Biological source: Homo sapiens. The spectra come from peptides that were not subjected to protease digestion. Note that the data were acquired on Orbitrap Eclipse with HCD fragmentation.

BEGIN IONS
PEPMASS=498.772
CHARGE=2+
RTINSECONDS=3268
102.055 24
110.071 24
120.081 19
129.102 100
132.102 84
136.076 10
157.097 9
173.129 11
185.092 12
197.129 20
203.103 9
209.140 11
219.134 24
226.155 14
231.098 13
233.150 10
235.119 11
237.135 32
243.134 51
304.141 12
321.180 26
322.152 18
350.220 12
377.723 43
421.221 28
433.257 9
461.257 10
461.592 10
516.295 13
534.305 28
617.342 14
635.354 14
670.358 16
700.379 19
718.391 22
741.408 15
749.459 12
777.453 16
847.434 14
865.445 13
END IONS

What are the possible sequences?
SPHVLTTEL (very high)

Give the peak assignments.
* 132.10 = y1
* 243.13 = y2-H2O
* 237.14 = internal HV
* 421.22 = b4
* 534.31 = b5
* 110.07 = imm. H
* 102.06 = imm. E
* 718.39 = b7-H2O
* 322.15 = b3
* 635.35 = b6
* 617.34 = b6-H2O
* 847.43 = b8-H2O
* 231.10 = internal TE
* 516.30 = b5-H2O
* 865.45 = b8
* 304.14 = b3-H2O
* 350.22 = internal HVL
* 185.09 = b2
* 235.12 = internal PH
* 209.14 = internal HV-CO
* 203.10 = internal TT
* 157.10 = a2

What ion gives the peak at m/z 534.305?
m/z 534.305 corresponds to b5, i.e. the first 5 residues (SPHVL), charge 1+.